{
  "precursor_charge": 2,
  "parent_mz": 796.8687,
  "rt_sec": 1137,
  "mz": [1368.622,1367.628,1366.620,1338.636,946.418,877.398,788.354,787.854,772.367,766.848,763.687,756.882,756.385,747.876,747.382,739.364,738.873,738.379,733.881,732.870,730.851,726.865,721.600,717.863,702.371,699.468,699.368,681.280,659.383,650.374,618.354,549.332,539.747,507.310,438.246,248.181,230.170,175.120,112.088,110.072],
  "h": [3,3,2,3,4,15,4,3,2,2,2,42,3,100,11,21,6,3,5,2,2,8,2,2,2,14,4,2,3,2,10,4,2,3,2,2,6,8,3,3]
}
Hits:
* (+229.16)-YRS(+79.97)PVSQC(+57.02)MR (confidence 90%)
Mods: a TMT 6/10/11-plex tag on the N-terminus, phosphorylation on S3 and carbamidomethylation on C8
Calculated mass: 1591.7203 Da
Matched intensity: 50%
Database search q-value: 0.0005
Measured neutral mass: 1591.723 Da
Assigned peaks:
- 112.088: imm R-NH3
- 175.120: y1
- 230.170: whole tag
- 549.332: b2
- 618.354: b3-H3PO4
- 681.280: y5
- 747.876: parent-H3PO4++
- 787.854: parent-H2O++
- 788.354: parent-NH3++
- 877.398: y7
- 946.418: y8-H3PO4

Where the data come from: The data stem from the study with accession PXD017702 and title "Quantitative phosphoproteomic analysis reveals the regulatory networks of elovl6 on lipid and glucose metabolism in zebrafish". The sample under study is from Danio rerio. Experimental condition: material: liver; extract: IMAC phosphopeptide enrichment; tmt mix: wild type and elovl6 knockout livers. The protease here was trypsin. Acquisition details: instrument Q Exactive Plus, fragmentation HCD.